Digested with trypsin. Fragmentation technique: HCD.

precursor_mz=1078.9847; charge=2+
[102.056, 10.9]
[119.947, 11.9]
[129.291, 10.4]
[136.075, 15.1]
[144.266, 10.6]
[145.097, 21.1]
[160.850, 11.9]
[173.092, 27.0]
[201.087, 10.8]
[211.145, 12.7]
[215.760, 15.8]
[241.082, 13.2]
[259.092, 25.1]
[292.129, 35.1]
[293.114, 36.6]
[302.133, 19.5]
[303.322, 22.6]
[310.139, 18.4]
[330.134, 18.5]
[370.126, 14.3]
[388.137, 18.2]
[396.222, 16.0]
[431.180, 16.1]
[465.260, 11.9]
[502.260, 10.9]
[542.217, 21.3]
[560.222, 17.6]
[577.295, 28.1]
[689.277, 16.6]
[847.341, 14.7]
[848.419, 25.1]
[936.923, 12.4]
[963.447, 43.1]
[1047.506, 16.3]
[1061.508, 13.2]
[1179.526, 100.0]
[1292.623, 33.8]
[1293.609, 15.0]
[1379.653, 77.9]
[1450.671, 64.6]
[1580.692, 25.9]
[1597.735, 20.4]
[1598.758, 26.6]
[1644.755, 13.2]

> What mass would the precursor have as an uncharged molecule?
The neutral mass is 2155.955 Da, from (m/z − 1.00728) × 2.

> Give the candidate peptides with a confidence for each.
TAEEEFASITDDRDPGLQY 0.99

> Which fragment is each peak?
y2 310.139; y5 577.295; y7 848.419; y8 963.447; y10 1179.526; y11 1292.623; y12 1379.653; y13 1450.671; y14 1597.735; b2 173.092; b3 302.133; b4 431.180; b5 560.222; b14 1580.692; y2-H2O 292.129; y2-NH3 293.114; b5-H2O 542.217; b6-H2O 689.277; b8-H2O 847.341; a2 145.097; internal AE 201.087; internal EE-H2O 241.082; internal EE 259.092; internal EEE-H2O 370.126; internal EEE 388.137; internal PGLQ 396.222; immonium E 102.056; immonium Y 136.075